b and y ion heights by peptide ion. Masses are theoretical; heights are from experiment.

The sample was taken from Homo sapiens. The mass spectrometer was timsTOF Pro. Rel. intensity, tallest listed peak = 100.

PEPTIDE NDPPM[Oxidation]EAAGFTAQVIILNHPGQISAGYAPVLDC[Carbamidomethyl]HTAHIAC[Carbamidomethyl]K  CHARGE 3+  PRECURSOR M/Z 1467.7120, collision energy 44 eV
327.130 68 b3
628.324 99 y5
699.361 42 y6
842.335 100 b8
899.356 37 b9
1046.425 70 b10
1183.573 75 y22^2

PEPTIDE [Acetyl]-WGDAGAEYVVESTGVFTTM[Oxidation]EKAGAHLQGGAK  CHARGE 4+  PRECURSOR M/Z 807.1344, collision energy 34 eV
275.171 52 y3
332.193 46 y4
455.249 100 y10^2
460.251 49 y5
573.336 36 y6
710.394 37 y7
781.432 27 y8
838.453 49 y9
909.490 68 y10
991.416 33 b9
1090.484 28 b10
1167.592 12 y23^2

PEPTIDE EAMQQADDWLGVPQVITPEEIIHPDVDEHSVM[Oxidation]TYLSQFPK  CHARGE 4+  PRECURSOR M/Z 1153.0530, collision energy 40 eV
588.245 100 b5
889.336 46 b8
1075.415 67 b9
1344.589 90 b12
1569.700 25 b14

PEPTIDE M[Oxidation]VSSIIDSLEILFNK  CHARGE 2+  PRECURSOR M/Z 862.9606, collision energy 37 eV
408.224 100 y3
521.308 43 y4
534.259 54 b5
634.392 77 y5
647.343 74 b6
762.370 59 b7
763.435 45 y6
849.402 70 b8
1078.578 76 y9
1191.662 42 y10